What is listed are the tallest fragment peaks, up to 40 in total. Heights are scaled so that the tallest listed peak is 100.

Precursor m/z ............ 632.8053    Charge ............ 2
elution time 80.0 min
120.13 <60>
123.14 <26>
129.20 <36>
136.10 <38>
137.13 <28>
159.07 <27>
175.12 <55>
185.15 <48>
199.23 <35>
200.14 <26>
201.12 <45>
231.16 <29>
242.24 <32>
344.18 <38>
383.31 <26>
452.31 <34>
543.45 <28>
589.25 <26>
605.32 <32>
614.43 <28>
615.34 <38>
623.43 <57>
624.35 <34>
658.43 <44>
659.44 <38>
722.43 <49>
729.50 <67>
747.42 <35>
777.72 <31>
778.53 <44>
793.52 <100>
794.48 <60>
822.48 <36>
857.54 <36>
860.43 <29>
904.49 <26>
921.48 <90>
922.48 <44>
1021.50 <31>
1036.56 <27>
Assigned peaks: y7 (793.52), y8 (921.48), y7 13C (794.48), y5 (623.43), y1 (175.12), y6 (722.43), y8 13C (922.48), b3 (344.18), b2 (231.16), a6 (614.43), b5 (543.45), y8-NH3 (904.49)
Best match: DDLQAVMAM[+15.9949]VR
Conf.: 0.50
Next best: DDLQAVM[+15.9949]AMVR 0.50
Too few site-determining ions to place the modification firmly.
Neutral mass: 1263.596 Da

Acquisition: Cleavage enzyme: trypsin. Precursors were fragmented using HCD; instrument: Orbitrap Fusion. MS2 resolution: low (0.5 m/z tolerance).